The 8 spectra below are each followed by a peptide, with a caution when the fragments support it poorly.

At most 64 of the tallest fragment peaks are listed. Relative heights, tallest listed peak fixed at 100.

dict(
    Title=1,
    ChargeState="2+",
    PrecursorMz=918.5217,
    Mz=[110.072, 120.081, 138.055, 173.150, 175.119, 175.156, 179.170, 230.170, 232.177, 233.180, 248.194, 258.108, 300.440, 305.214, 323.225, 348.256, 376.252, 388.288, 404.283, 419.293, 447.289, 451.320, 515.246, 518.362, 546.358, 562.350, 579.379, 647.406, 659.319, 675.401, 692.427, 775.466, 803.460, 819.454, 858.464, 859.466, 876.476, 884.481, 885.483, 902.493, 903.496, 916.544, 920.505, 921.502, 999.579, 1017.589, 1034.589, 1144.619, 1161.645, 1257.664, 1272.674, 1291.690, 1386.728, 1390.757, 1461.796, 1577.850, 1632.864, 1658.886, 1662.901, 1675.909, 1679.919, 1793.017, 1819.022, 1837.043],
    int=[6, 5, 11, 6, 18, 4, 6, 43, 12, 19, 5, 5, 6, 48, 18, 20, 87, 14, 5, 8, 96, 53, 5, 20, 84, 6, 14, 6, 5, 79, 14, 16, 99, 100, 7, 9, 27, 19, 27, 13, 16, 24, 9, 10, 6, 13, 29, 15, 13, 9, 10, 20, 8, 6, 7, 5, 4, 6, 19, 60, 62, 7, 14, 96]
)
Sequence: [TMTpro]-AAVEQLTE[Dehydrated]EQK[TMTpro] [low] / [TMTpro]-AAVEQLTEE[Dehydrated]QK[TMTpro] [low]
The fragments leave the site open.
From protein: Troponin C, slow skeletal and cardiac muscles (TNNC1, P63316)
Organism: Homo sapiens
Explained peaks (first sequence):
internal EQ	258.108
cleaved tag	305.214
a1	348.256
b1	376.252
a2	419.293
b2	447.289
y1	451.320
a3	518.362
b3	546.358
y2-NH3	562.350
y2	579.379
a4	647.406
b4	675.401
a5	775.466
b5	803.460
y4	819.454
y5-H2O	902.493
b6	916.544
y5	920.505
y5 isotope	921.502
b7-H2O	999.579
b7	1017.589
y7-NH3	1144.619
y7	1161.645
b9	1257.664
y8-H2O	1272.674

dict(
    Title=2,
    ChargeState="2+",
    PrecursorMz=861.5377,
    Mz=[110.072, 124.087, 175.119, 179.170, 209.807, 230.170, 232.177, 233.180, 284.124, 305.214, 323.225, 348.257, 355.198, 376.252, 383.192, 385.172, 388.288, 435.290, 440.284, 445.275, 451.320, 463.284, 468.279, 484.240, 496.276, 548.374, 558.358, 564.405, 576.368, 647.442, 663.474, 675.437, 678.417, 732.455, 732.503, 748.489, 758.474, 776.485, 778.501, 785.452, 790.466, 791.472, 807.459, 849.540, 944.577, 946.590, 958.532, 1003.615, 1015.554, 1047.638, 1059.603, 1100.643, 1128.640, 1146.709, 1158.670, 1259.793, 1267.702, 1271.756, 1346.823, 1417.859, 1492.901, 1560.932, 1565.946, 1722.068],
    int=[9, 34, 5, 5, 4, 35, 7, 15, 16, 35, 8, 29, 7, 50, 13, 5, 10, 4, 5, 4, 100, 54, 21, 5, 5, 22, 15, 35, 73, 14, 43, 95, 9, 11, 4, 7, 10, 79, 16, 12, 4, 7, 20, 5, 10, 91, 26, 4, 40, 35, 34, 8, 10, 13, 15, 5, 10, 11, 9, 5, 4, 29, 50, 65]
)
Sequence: [TMTpro]-ASLVTPADVIK[TMTpro] [high]
PTMs: a TMTpro tag on the N-terminus and a TMTpro tag on K11
Chemical formula: C66[13C]14H138N14[15N]4O22
Calculated monoisotopic mass: 1721.0584 Da
Explained peaks:
internal PAD	284.124
cleaved tag	305.214
a1	348.257
b1	376.252
internal PADV	383.192
internal TPAD	385.172
a2	435.290
b2-H2O	445.275
y1	451.320
b2	463.284
internal PADVI	496.276
a3	548.374
b3-H2O	558.358
y2	564.405
b3	576.368
a4	647.442
y3	663.474
b4	675.437
a5	748.489
b5-H2O	758.474
b5	776.485
y4	778.501
y5	849.540
b7	944.577
y6	946.590
y7	1047.638
b8	1059.603
y8	1146.709
b9	1158.670
y9	1259.793
b10	1271.756
y10	1346.823
p	1722.068

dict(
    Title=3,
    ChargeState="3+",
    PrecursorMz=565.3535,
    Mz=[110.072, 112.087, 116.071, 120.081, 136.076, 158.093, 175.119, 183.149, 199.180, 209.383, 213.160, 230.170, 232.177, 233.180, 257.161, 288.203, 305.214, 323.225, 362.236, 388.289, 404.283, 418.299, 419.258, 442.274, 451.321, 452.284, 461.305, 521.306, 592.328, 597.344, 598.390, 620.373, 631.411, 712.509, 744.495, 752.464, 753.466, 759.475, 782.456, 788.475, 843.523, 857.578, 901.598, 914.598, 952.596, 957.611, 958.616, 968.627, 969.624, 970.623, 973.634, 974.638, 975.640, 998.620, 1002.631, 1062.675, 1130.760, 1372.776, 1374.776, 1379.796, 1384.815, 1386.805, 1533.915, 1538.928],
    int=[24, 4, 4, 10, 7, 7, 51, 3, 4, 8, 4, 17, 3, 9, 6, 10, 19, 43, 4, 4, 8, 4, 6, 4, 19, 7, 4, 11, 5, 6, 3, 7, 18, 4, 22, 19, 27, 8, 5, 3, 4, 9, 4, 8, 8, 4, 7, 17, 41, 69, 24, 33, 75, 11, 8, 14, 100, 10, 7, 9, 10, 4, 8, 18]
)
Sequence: [TMTpro]-NVLIN[Deamidated]K[TMTpro]DIR [low] / [TMTpro]-NVLINK[TMTpro]DIR at M+1 [very low]
The extra dalton could be deamidation or an isotope peak.
Explained peaks (first sequence):
imm R-NH3	112.087
y1-NH3	158.093
y1	175.119
y2	288.203
cleaved tag	305.214
b1	419.258
b3	631.411
b4	744.495

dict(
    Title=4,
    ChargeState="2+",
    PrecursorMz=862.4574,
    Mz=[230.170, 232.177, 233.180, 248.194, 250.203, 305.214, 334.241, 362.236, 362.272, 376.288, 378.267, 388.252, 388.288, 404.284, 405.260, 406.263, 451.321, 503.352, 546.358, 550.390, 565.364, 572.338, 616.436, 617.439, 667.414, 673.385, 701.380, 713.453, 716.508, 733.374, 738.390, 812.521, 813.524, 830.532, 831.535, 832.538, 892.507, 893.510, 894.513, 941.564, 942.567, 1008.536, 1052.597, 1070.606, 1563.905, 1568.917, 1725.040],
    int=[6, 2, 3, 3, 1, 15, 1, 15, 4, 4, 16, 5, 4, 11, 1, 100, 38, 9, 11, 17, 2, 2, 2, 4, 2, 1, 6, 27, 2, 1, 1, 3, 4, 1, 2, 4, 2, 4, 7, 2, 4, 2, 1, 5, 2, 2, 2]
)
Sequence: [TMTpro]-TPC[Trioxidation]EEVYVK[TMTpro] [fairly high]
PTMs: a TMTpro tag on the N-terminus, trioxidation on C3 and a TMTpro tag on K9
Chemical formula: C63[13C]14H124N12[15N]4O25S
Calculated monoisotopic mass: 1722.8995 Da
From protein: Filamin-C (FLNC, Q14315)
Organism: Homo sapiens
Explained peaks:
cleaved tag	305.214
a1	378.267
b1	406.263
y1	451.321
y2	550.390
y3	713.453
y4	812.521
y5	941.564
y6-H2O	1052.597
y6	1070.606

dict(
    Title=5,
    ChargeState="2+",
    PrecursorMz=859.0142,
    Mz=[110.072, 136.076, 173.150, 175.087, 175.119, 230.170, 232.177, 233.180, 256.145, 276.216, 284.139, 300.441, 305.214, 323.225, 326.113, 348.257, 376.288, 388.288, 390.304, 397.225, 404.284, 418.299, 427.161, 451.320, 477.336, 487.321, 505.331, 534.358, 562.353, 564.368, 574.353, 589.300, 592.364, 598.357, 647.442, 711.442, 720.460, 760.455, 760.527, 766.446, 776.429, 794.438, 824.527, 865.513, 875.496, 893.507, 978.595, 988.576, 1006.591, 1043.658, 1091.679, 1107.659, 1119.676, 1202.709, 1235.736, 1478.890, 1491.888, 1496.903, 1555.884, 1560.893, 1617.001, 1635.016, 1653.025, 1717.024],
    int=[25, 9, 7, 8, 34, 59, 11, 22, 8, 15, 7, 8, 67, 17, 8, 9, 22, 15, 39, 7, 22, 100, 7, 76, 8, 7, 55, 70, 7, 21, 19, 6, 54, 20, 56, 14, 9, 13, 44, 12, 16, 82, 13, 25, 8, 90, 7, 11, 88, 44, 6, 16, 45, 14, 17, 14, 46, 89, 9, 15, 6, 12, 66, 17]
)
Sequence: [TMTpro]-LSSW[Oxidation]VLLM[Oxidation]K[TMTpro] [fairly high]
PTMs: a TMTpro tag on the N-terminus, oxidation on W4, oxidation on M8 and a TMTpro tag on K9
Chemical formula: C67[13C]14H135N13[15N]4O20S
Calculated monoisotopic mass: 1716.0141 Da
From protein: Alpha-1-antitrypsin (SERPINA1, P01009)
Organism: Homo sapiens
Explained peaks:
cleaved tag	305.214
a1	390.304
b1	418.299
y1	451.320
a2	477.336
b2-H2O	487.321
b2	505.331
y2-CH4SO	534.358
a3	564.368
b3-H2O	574.353
b3	592.364
y2	598.357
y3-CH4SO	647.442
y3	711.442
y4-CH4SO	760.527
a4	766.446
b4-H2O	776.429
b4	794.438
y4	824.527
a5	865.513
b5-H2O	875.496
b5	893.507
a6	978.595
b6-H2O	988.576
b6	1006.591
a7	1091.679
b7	1119.676
b8-CH4SO	1202.709
y8-CH4SO	1235.736
p	1717.024

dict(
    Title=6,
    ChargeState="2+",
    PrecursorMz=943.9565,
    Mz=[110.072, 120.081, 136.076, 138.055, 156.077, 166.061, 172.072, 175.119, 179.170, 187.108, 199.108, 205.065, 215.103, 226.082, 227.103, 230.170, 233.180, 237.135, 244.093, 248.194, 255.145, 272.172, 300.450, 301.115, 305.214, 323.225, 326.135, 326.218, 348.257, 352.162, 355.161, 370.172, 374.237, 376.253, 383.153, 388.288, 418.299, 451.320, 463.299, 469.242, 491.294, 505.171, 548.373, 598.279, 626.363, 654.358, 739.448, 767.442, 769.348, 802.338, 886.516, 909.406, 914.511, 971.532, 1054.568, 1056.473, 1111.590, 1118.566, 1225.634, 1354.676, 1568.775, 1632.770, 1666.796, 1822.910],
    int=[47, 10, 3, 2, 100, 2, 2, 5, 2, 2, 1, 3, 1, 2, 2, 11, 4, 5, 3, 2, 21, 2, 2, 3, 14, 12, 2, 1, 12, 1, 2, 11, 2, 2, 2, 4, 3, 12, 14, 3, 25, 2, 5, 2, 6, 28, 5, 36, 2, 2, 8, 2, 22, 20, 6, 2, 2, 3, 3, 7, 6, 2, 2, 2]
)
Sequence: [TMTpro]-WYLFGM[Oxidation]GNEVDVH [high]
PTMs: a TMTpro tag on the N-terminus and oxidation on M6
Chemical formula: C81[13C]7H124N18[15N]2O24S
Calculated monoisotopic mass: 1885.8994 Da
From protein: Ceruloplasmin (CP, P00450)
Organism: Homo sapiens
Explained peaks:
imm H	110.072
imm F	120.081
imm Y	136.076
y1	156.077
internal GN	172.072
internal VD-CO	187.108
internal GM[Oxidation]	205.065
internal VD	215.103
internal NE-H2O	226.082
y2-H2O	237.135
internal NE	244.093
y2	255.145
internal GNE	301.115
cleaved tag	305.214
y3-H2O	352.162
y3	370.172
a1	463.299
y4	469.242
b1	491.294
y5	598.279
a2	626.363
b2	654.358
a3	739.448
b3	767.442
y7	769.348
a4	886.516
y9-CH4SO	909.406
b4	914.511
b5	971.532
b6-CH4SO	1054.568
y10-CH4SO	1056.473
b7-CH4SO	1111.590
b6	1118.566
b8-CH4SO	1225.634
b9-CH4SO	1354.676
b11-CH4SO	1568.775
b11	1632.770

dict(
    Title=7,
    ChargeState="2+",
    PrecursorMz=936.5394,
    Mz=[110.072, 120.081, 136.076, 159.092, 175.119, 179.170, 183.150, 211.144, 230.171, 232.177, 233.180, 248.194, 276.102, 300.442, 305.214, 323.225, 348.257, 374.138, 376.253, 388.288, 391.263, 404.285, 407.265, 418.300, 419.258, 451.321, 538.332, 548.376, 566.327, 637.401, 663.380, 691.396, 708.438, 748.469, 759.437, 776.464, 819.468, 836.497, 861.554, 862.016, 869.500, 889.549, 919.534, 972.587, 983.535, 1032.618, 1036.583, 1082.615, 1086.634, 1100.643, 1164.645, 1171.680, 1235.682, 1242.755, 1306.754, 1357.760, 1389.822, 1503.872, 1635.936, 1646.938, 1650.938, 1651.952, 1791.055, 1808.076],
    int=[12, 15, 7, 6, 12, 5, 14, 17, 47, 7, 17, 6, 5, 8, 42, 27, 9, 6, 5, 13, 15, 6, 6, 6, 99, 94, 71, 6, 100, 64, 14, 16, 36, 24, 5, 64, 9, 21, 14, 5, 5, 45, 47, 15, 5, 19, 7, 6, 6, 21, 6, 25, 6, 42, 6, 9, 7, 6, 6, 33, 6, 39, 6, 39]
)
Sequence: [TMTpro]-NFPLLM[Oxidation]QAWK[TMTpro] [high]
PTMs: a TMTpro tag on the N-terminus, oxidation on M6 and a TMTpro tag on K10
Chemical formula: C76[13C]14H140N16[15N]4O20S
Calculated monoisotopic mass: 1871.0625 Da
From protein: Aldehyde dehydrogenase, mitochondrial (ALDH2, P05091)
Organism: Homo sapiens
Explained peaks:
imm F	120.081
imm W	159.092
internal PL-CO	183.150
internal PL	211.144
internal M[Oxidation]Q	276.102
cleaved tag	305.214
a1	391.263
b1	419.258
y1	451.321
a2	538.332
b2	566.327
y2	637.401
b3	663.380
y3	708.438
a4	748.469
b4-NH3	759.437
b4	776.464
y4-NH3	819.468
y4	836.497
a5	861.554
b5	889.549
y5-CH4SO	919.534
b6-CH4SO	972.587
y5	983.535
y6-CH4SO	1032.618
b6	1036.583
b7-CH4SO	1100.643
b7	1164.645
b8-CH4SO	1171.680
b8	1235.682
y8-CH4SO	1242.755
y8	1306.754
b9-CH4SO	1357.760
y9-CH4SO	1389.822

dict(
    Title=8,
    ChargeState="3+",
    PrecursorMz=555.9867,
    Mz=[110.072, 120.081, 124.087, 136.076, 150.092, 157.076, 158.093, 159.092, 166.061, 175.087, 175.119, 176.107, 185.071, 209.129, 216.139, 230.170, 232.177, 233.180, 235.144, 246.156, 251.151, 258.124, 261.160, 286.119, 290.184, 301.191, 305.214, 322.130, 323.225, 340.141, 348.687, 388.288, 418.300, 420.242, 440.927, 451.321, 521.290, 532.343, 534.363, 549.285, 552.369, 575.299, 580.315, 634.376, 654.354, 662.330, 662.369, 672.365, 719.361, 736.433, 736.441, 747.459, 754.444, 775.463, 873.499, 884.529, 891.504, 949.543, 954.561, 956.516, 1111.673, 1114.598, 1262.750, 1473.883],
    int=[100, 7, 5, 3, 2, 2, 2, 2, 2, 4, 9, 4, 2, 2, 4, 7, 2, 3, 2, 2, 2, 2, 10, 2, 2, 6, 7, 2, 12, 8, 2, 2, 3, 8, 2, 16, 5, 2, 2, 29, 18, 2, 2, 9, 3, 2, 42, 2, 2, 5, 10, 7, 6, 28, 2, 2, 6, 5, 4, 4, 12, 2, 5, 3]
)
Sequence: [TMTpro]-DELLHW[Oxidation]TK[TMTpro] [fairly high]
PTMs: a TMTpro tag on the N-terminus, oxidation on W6 and a TMTpro tag on K8
Chemical formula: C64[13C]14H122N14[15N]4O21
Calculated monoisotopic mass: 1664.9383 Da
From protein: Titin (TTN, Q8WZ42)
Organism: Homo sapiens
Explained peaks:
imm H	110.072
imm W	159.092
internal LH	251.151
cleaved tag	305.214
internal HW[Oxidation]	340.141
b1	420.242
y1	451.321
a2	521.290
y2-H2O	534.363
b2	549.285
y2	552.369
a3	634.376
b3	662.369
y3-H2O	736.433
y3	754.444
y4-H2O	873.499
y4	891.504
b6	1114.598

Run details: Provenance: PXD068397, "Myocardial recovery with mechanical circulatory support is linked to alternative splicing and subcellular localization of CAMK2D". The sample was sourced from Homo sapiens. Proteolysis: trypsin. Measurements were performed with Q Exactive HF-X as the instrument. These are deconvoluted peaks, so an ion of higher charge, the precursor included, can appear at its 1+ m/z.